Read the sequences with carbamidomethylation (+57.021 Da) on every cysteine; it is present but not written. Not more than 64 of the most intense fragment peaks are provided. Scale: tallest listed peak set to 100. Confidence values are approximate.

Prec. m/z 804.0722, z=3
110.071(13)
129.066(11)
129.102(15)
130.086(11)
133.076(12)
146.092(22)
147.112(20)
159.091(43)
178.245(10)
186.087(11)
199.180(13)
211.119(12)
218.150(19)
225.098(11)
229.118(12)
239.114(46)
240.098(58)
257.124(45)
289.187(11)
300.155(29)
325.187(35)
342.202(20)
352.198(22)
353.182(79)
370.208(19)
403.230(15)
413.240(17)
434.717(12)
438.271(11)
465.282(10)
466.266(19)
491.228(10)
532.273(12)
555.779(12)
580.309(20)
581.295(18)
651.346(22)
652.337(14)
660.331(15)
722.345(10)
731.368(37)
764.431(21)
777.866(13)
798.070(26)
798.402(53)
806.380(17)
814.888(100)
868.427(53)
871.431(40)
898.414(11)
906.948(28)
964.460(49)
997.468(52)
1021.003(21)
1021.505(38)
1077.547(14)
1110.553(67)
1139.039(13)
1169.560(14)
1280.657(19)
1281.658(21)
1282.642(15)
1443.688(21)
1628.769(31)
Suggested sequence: QQIIDAIGQM[Dioxidation]GIIEHAQENAAK
Assignment confidence: fairly high, 90%
Calculated monoisotopic mass: 2409.1958 Da
Precursor mass error: -0.4 ppm
Share of listed intensity explained: 86%
Neutral mass: 2409.195 Da
Order not shown by the fragments: G8-Q9, G11-I12
What each peak is:
110.071(13) (imm(H))
129.066(11) (n/a)
129.102(15) (y(1)-H2O)
130.086(11) (y(1)-NH3)
133.076(12) (n/a)
146.092(22) (n/a)
147.112(20) (y(1))
159.091(43) (n/a)
178.245(10) (n/a)
186.087(11) (internal GQ)
199.180(13) (n/a)
211.119(12) (n/a)
218.150(19) (y(2))
225.098(11) (n/a)
229.118(12) (internal ID)
239.114(46) (b(2)-H2O)
240.098(58) (b(2)-NH3)
257.124(45) (b(2))
289.187(11) (y(3))
300.155(29) (internal IDA)
325.187(35) (n/a)
342.202(20) (internal IID)
352.198(22) (b(3)-H2O)
353.182(79) (b(3)-NH3)
370.208(19) (b(3))
403.230(15) (y(4))
413.240(17) (internal IIDA)
434.717(12) (y(8)++)
438.271(11) (n/a)
465.282(10) (b(4)-H2O)
466.266(19) (b(4)-NH3)
491.228(10) (n/a)
532.273(12) (y(5))
555.779(12) (y(10)++)
580.309(20) (b(5)-H2O)
581.295(18) (b(5)-NH3)
651.346(22) (b(6)-H2O)
652.337(14) (n/a)
660.331(15) (y(6))
722.345(10) (y(13)++)
731.368(37) (y(7))
764.431(21) (b(7)-H2O)
777.866(13) (y(14)-NH3++)
798.070(26) (prec-H2O+++)
798.402(53) (prec-NH3+++)
806.380(17) (y(15)-NH3++)
814.888(100) (y(15)++)
868.427(53) (y(8))
871.431(40) (y(16)++)
898.414(11) (n/a)
906.948(28) (y(17)++)
964.460(49) (y(18)++)
997.468(52) (y(9))
1021.003(21) (y(19)++)
1021.505(38) (y(19)++ M+1)
1077.547(14) (y(20)++)
1110.553(67) (y(10))
1139.039(13) (n/a)
1169.560(14) (b(11)-H2O)
1280.657(19) (y(12))
1281.658(21) (y(12) M+1)
1282.642(15) (b(12)-H2O)
1443.688(21) (y(13))
1628.769(31) (y(15))

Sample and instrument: Species sampled: Prevotella intermedia ATCC 25611 = DSM 20706. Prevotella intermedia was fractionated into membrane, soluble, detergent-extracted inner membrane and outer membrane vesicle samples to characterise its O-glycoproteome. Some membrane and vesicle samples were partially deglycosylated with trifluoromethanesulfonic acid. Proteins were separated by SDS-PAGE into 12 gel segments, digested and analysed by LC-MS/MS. Conditions of this sample: strain: ATCC 25611. The peptides result from digestion with trypsin. Instrument for these spectra: Orbitrap Fusion Lumos.